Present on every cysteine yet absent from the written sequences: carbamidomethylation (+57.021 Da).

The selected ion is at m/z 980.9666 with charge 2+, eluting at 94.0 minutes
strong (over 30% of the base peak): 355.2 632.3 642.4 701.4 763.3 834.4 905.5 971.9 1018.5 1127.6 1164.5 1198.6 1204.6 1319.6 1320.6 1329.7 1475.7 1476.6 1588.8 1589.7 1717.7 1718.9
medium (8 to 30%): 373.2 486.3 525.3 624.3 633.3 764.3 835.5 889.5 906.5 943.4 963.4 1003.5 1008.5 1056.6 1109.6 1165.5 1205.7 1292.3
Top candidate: TAAELGVDGELAAMCVEPK (near certain)
Elemental formula: C82H137N21O30S2
Calculated monoisotopic mass: 1959.9282 Da
Matched intensity: 85%
Cleavages seen: 9 of 18
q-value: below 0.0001
From protein: AMP-dependent synthetase/ligase domain-containing protein (AB1Y20_002949, A0AB34JAL9)
Measured neutral mass: 1959.919 Da
Residues the ladder does not order: T1-E4, G6-V7, G9-E10, C15-K19
Fragment assignments: 834.4 [y(7)]; 1319.6 [y(12)]; 905.5 [y(8)]; 763.3 [y(6)]; 632.3 [y(5)]; 1204.6 [y(11)]; 1475.7 [y(14)]; 1127.6 [b(12)]; 1717.7 [y(16) or b(17)]; 1588.8 [y(15)]; 1018.5 [y(9)]; 1320.6 [y(12) M+1]; 1589.7 [y(15) M+1]; 642.4 [b(7)]; 1198.6 [b(13)]; 355.2 [b(4)-H2O]; 1329.7 [b(14)]; 971.9 [prec-H2O²⁺]; 1476.6 [y(14) M+1]; 1056.6 [b(11)]; 1109.6 [b(12)-H2O]; 1205.7 [y(11) M+1]; 373.2 [b(4) or y(3)]; 943.4 [b(10)]; 624.3 [b(7)-H2O]; 835.5 [y(7) M+1]; 764.3 [y(6) M+1]; 486.3 [b(5)]; 633.3 [y(5) M+1]; 525.3 [b(6)-H2O]; 906.5 [y(8) M+1]

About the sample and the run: Organism: Prymnesium parvum. Digestion was done with trypsin. Instrument: Orbitrap Fusion; fragmentation: CID. MS2 resolution: low (0.5 m/z tolerance).